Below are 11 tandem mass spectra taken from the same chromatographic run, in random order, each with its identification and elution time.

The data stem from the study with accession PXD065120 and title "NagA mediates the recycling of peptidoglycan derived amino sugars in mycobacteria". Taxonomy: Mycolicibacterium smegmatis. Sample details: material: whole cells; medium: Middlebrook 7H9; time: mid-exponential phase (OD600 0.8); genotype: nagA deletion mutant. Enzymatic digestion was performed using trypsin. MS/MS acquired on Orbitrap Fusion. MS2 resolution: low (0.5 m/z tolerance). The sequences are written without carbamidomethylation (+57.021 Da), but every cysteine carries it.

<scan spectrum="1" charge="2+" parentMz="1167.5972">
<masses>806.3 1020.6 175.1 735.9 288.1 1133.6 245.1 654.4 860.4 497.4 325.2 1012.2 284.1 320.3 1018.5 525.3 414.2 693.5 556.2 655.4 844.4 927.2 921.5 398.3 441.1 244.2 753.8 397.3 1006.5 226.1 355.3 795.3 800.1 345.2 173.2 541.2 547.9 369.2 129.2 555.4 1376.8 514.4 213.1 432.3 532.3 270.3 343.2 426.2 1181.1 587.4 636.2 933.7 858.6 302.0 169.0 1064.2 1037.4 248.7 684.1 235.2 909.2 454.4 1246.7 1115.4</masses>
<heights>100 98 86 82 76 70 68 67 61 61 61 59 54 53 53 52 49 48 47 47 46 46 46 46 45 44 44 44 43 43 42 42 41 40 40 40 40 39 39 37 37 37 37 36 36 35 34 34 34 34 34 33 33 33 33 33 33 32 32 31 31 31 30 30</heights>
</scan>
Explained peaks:
175.1	y(1)
426.2	y(3)
497.4	y(4)
806.3	y(7)
921.5	y(8)
1020.6	y(9)
1133.6	y(10)
1246.7	y(11)
320.3	b(3)
532.3	b(5)
514.4	b(5)-H2O
Putative peptide: AM[+15.9949]TLVDAGVDVLIVDTAHAHNR
Estimated confidence: high, 99%
Eluted at 77.2 min

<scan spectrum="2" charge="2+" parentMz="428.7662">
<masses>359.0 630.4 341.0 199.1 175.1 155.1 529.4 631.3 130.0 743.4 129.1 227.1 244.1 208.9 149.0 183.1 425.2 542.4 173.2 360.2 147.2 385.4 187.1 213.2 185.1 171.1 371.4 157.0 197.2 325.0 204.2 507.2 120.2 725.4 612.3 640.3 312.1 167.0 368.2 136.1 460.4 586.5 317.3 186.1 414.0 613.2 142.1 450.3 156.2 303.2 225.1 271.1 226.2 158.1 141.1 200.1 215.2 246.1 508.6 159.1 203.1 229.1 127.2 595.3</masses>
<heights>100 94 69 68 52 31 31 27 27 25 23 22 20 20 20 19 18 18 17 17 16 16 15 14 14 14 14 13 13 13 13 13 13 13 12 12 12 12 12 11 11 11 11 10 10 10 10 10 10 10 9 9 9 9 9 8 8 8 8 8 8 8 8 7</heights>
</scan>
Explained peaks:
175.1	y(1)
385.4	y(3)
529.4	y(5)
630.4	y(6)
743.4	y(7)
227.1	b(2)
612.3	y(6)-H2O
199.1	a(2)
631.3	y(6) isotope
Putative peptide: LLTSGPIR
Estimated confidence: high, 99%
Eluted at 33.9 min

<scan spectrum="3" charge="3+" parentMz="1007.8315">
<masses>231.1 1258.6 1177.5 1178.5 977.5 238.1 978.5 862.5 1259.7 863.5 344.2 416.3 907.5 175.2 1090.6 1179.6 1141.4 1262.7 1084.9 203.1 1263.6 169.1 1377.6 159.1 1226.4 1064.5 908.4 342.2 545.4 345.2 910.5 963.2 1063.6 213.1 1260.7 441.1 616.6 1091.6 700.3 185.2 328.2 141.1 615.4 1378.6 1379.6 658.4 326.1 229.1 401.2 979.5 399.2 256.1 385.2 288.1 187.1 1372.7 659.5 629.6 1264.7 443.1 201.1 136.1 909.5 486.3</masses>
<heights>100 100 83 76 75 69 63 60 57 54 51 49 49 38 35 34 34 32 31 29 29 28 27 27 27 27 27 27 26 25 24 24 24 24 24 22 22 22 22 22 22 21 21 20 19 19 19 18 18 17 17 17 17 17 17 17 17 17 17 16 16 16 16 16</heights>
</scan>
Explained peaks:
175.2	y(1)
288.1	y(2)
345.2	y(3)
416.3	y(4)
545.4	y(5)
658.4	y(6)
862.5	y(8)
977.5	y(9)
1090.6	y(10)
1262.7	y(12)
1377.6	y(13)
229.1	b(2)
385.2	b(3)
486.3	b(4)
615.4	b(5)
907.5	b(7)
1063.6	b(9)
1177.5	b(10)
328.2	y(3)-NH3
399.2	y(4)-NH3
201.1	a(2)
136.1	immonium Y
908.4	b(7) isotope
1091.6	y(10) isotope
1178.5	b(10) isotope
1263.6	y(12) isotope
1378.6	y(13) isotope
Putative peptide: DLRTEYEVGNPASVLDGDIDGFLEAGIR
Estimated confidence: high, 99%
Eluted at 107.3 min

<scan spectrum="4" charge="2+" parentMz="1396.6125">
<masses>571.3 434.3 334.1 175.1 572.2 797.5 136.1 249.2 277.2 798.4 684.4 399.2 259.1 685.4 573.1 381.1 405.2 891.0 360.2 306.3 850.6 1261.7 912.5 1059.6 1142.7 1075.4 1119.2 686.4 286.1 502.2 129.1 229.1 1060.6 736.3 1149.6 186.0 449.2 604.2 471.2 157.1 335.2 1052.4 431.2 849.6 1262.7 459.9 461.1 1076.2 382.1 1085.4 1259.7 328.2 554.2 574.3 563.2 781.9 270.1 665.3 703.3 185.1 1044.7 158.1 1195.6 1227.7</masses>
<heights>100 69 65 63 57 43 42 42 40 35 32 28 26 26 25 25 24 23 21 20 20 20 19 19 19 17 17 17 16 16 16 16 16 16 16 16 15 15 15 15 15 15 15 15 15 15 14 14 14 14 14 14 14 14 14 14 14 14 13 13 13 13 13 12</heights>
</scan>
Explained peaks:
175.1	y(1)
434.3	y(3)
571.3	y(4)
684.4	y(5)
797.5	y(6)
912.5	y(7)
1059.6	y(8)
891.0	y(14)^2+
277.2	b(2)
334.1	b(3)
849.6	b(8)
157.1	y(1)-H2O
554.2	y(4)-NH3
259.1	b(2)-H2O
1195.6	b(11)-H2O
249.2	a(2)
405.2	a(4)
306.3	y(2) or a(3)
136.1	immonium Y
1060.6	y(8) isotope
Putative peptide: LYGVEESAYSNEDEM[+15.9949]FDLIHQMR
Estimated confidence: high, 99%
Eluted at 83.4 min

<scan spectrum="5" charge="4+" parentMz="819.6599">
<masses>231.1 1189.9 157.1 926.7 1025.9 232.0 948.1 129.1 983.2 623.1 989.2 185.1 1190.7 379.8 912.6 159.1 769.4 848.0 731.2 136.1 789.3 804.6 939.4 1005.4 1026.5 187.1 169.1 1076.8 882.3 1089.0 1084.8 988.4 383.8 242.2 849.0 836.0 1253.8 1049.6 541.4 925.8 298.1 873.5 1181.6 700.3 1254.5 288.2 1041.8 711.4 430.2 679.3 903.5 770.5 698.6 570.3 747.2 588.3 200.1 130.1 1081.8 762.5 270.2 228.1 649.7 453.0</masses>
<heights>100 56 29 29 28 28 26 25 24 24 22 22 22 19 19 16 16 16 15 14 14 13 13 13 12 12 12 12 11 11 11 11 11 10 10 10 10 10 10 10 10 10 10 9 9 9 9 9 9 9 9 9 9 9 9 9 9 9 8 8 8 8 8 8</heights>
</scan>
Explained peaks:
288.2	y(2)
379.8	y(6)^2+
873.5	y(7)
731.2	y(12)^2+
804.6	y(13)^2+
848.0	y(14)^2+
912.6	y(15)^2+
948.1	y(16)^2+
1076.8	y(18)^2+
1189.9	y(20)^2+
1253.8	y(21)^2+
926.7	y(24)^3+
185.1	b(2)
270.2	y(2)-H2O
159.1	immonium W
Putative peptide: AIQGETGIKPEWAAESFTDLEEDVRQSLR
Estimated confidence: high, 99%
Eluted at 102.0 min

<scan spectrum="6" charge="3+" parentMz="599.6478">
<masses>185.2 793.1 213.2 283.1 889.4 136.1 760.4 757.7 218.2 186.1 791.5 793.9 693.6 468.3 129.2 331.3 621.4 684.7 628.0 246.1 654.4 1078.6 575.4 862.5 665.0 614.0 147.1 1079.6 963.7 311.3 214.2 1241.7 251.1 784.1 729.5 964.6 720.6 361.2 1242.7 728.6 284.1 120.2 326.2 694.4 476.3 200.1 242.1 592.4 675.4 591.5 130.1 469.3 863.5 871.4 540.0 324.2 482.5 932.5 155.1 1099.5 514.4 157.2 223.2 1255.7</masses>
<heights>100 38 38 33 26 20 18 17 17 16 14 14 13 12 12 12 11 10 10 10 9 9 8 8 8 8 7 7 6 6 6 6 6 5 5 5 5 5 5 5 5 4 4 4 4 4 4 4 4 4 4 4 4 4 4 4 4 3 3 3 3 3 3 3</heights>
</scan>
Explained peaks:
147.1	y(1)
218.2	y(2)
331.3	y(3)
468.3	y(4)
654.4	y(6)
791.5	y(7)
862.5	y(8)
963.7	y(9)
482.5	y(9)^2+
1078.6	y(10)
540.0	y(10)^2+
1241.7	y(11)
621.4	y(11)^2+
665.0	y(12)^2+
693.6	y(13)^2+
757.7	y(15)^2+
793.1	y(16)^2+
213.2	b(2)
469.3	b(6)
129.2	y(1)-H2O
200.1	y(2)-H2O
185.2	a(2)
136.1	immonium Y
863.5	y(8) isotope
1079.6	y(10) isotope
1242.7	y(11) isotope
Putative peptide: VIAGAGSYDTAHSVHLAK
Estimated confidence: high, 99%
Eluted at 30.3 min

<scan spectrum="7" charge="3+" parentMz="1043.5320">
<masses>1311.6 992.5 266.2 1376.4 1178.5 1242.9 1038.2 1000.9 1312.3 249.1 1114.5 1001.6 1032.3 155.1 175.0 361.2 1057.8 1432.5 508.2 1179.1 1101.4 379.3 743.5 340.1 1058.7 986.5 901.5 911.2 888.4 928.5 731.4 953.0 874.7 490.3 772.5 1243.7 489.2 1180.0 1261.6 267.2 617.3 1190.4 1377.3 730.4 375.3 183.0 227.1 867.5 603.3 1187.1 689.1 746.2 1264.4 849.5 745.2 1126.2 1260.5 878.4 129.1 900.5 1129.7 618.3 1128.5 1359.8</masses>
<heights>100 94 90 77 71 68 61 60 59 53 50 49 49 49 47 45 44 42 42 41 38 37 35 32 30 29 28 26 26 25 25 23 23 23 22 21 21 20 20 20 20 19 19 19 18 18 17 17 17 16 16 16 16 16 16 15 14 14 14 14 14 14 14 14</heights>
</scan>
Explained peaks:
175.0	y(1)
490.3	y(3)
603.3	y(4)
928.5	y(7)
953.0	y(15)^2+
1000.9	y(16)^2+
1057.8	y(17)^2+
1114.5	y(18)^2+
1178.5	y(19)^2+
1242.9	y(20)^2+
1432.5	y(23)^2+
266.2	b(2)
379.3	b(3)
508.2	b(4)
1128.5	b(9)
911.2	b(15)^2+
1101.4	b(18)^2+
249.1	b(2)-NH3
361.2	b(3)-H2O
617.3	a(5)
746.2	a(6)
1190.4	b(20)-H2O^2+ or b(20)-NH3^2+
Putative peptide: HQLEHEQILPRPGWVEHNPVEIWER
Estimated confidence: high, 99%
Eluted at 65.7 min

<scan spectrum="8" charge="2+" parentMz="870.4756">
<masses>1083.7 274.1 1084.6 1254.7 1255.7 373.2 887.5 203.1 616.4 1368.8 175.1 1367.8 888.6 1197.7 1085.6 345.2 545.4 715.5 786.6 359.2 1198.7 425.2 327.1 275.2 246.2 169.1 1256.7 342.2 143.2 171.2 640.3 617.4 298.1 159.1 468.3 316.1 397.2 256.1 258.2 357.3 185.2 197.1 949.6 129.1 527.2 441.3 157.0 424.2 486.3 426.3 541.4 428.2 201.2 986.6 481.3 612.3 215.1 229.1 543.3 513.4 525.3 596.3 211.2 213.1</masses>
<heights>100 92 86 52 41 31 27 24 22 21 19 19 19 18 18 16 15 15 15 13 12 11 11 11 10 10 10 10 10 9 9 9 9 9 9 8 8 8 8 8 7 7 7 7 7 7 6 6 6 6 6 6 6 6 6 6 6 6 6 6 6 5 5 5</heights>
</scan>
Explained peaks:
246.2	y(2)
359.2	y(3)
545.4	y(4)
616.4	y(5)
715.5	y(6)
786.6	y(7)
887.5	y(8)
986.6	y(9)
1083.7	y(10)
1197.7	y(11)
1254.7	y(12)
1367.8	y(13)
203.1	b(2)
274.1	b(3)
373.2	b(4)
486.3	b(5)
543.3	b(6)
229.1	y(2)-NH3
342.2	y(3)-NH3
527.2	y(4)-H2O
256.1	b(3)-H2O
468.3	b(5)-H2O
525.3	b(6)-H2O
640.3	b(7)-NH3
345.2	a(4)
175.1	y(1) or a(2)
159.1	immonium W
617.4	y(5) isotope
888.6	y(8) isotope
1084.6	y(10) isotope
1198.7	y(11) isotope
1255.7	y(12) isotope
Putative peptide: SDAVLGNPVTAVAWLAR
Estimated confidence: high, 99%
Eluted at 103.8 min

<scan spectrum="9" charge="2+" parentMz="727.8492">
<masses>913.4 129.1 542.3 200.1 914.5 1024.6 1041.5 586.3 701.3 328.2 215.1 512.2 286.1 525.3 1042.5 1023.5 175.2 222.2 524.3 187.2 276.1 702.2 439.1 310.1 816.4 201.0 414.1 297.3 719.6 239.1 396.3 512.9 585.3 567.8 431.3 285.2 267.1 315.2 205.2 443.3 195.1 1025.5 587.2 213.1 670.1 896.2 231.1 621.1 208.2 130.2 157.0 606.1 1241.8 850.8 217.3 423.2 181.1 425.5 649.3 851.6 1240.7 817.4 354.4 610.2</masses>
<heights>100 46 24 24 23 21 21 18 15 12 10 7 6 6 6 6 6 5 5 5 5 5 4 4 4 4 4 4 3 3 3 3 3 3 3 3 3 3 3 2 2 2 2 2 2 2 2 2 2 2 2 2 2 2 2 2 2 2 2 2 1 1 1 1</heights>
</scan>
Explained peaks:
175.2	y(1)
276.1	y(2)
423.2	y(3)
586.3	y(4)
701.3	y(5)
816.4	y(6)
913.4	y(7)
1041.5	y(8)
585.3	y(9)^2+
215.1	b(2)
286.1	b(3)
542.3	b(5)
1023.5	y(8)-H2O
1024.6	y(8)-NH3
396.3	b(4)-H2O
524.3	b(5)-H2O
525.3	b(5)-NH3
187.2	a(2)
587.2	y(4) isotope
702.2	y(5) isotope
817.4	y(6) isotope
914.5	y(7) isotope
1025.5	y(8)-NH3 isotope
1042.5	y(8) isotope
Putative peptide: VDAKQPDDYFTR
Estimated confidence: high, 99%
Eluted at 35.0 min

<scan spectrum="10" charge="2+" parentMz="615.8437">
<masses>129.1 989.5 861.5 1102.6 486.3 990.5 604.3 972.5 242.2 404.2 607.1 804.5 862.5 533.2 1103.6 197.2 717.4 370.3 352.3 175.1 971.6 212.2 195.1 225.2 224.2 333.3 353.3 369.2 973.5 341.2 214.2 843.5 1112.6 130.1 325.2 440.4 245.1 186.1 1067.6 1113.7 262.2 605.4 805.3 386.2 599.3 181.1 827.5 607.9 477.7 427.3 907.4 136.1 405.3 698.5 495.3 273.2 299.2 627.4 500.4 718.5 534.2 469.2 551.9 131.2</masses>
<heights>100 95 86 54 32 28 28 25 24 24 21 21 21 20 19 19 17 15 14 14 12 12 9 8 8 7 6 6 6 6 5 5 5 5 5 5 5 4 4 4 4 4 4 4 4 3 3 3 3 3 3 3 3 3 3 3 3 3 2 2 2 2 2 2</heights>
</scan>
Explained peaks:
175.1	y(1)
262.2	y(2)
333.3	y(3)
404.2	y(4)
533.2	y(5)
604.3	y(6)
717.4	y(7)
804.5	y(8)
861.5	y(9)
989.5	y(10)
495.3	y(10)^2+
1102.6	y(11)
551.9	y(11)^2+
242.2	b(2)
370.3	b(3)
427.3	b(4)
627.4	b(6)
698.5	b(7)
827.5	b(8)
245.1	y(2)-NH3
386.2	y(4)-H2O
843.5	y(9)-H2O
972.5	y(10)-NH3
224.2	b(2)-H2O
225.2	b(2)-NH3
352.3	b(3)-H2O
214.2	a(2)
486.3	a(5) or y(10)-H2O^2+
607.1	p-H2O^2+
405.3	y(4) isotope
534.2	y(5) isotope
605.4	y(6) isotope
718.5	y(7) isotope
805.3	y(8) isotope
862.5	y(9) isotope
973.5	y(10)-NH3 isotope
990.5	y(10) isotope
1103.6	y(11) isotope
Putative peptide: KLQGSLAEAASR
Estimated confidence: high, 99%
Eluted at 25.0 min

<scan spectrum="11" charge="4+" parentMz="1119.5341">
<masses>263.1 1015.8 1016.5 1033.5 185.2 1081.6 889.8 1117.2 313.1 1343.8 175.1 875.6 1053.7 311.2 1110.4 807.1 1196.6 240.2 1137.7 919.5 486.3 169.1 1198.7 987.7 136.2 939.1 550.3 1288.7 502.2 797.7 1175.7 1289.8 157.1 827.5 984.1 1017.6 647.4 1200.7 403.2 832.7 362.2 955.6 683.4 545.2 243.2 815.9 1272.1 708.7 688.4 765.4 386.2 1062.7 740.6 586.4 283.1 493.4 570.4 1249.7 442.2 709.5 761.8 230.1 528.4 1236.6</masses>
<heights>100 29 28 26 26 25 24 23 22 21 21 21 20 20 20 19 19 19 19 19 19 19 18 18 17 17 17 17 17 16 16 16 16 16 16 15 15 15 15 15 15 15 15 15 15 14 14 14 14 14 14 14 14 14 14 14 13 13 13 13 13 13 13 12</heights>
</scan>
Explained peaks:
403.2	y(3)
647.4	y(5)
919.5	y(8)
1033.5	y(9)
1196.6	y(10)
1343.8	y(11)
939.1	y(16)^2+
987.7	y(17)^2+
1081.6	y(19)^2+
1117.2	y(20)^2+
1198.7	y(21)^2+
1272.1	y(22)^2+
185.2	b(2)
313.1	b(3)
570.4	b(5)
683.4	b(6)
1062.7	b(9)
1175.7	b(10)
1288.7	b(11)
386.2	y(3)-NH3
157.1	a(2) or b(3)^2+
136.2	immonium Y
1289.8	b(11) isotope
Putative peptide: ALQWALIEHILGANPAAYM[+15.9949]YAMGPGM[+15.9949]SEIFYNNGTDEQKK
Estimated confidence: fairly high, 85%
Not ruled out: ALQWALIEHILGANPAAYMYAM[+15.9949]GPGM[+15.9949]SEIFYNNGTDEQKK - very low, 10%; ALQWALIEHILGANPAAYM[+15.9949]YAM[+15.9949]GPGMSEIFYNNGTDEQKK - very low, 5%
The peaks do not settle the modification site.
Eluted at 104.5 min